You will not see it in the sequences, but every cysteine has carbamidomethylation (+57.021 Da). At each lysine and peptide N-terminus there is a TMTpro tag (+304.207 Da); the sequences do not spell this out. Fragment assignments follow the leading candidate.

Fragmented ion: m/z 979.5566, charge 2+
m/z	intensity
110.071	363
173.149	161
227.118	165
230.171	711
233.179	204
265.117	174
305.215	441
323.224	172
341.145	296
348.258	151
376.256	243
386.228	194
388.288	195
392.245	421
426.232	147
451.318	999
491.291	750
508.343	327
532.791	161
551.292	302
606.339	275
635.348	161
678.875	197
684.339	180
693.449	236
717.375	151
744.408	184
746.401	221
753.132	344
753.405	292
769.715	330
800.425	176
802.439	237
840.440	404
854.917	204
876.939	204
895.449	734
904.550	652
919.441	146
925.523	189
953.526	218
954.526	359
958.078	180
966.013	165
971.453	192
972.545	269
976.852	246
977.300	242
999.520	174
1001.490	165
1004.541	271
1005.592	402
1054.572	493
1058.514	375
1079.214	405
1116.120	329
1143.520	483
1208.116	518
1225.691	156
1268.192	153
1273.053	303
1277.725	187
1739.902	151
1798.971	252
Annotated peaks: 451.32 (y1); 693.45 (y3); 904.55 (y5); 1005.59 (y6); 392.25 (b1); 606.34 (b3); 753.41 (b4); 840.44 (b5); 953.53 (b6); 1054.57 (b7); 925.52 (a6); 341.15 (PNE internal); 426.23 (LTPN internal); 305.22 (intact tag)
Interpretation: SVN[+0.9840]FSLTPNEIK, probability 0.98
PTMs: deamidation on N3
Calculated monoisotopic mass: 1957.1017 Da
Precursor mass error: -1.6 ppm
Intensity explained: 29%
Cleavages seen: 8 of 11
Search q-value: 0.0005
From protein: Microtubule-associated protein 1B (MAP1B, P46821)
Location: 1276-1287
Species: Homo sapiens
Neutral mass: 1957.099 Da

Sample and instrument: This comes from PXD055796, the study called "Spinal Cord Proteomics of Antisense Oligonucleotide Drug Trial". The analysed material came from Homo sapiens. Recorded for this sample: run type: fraction series; material: spinal cord tissue; extract: high-pH reversed-phase peptide fraction; fraction: 87. The protease used was trypsin. The fragmentation method was HCD, and the measurements were made on Orbitrap Astral.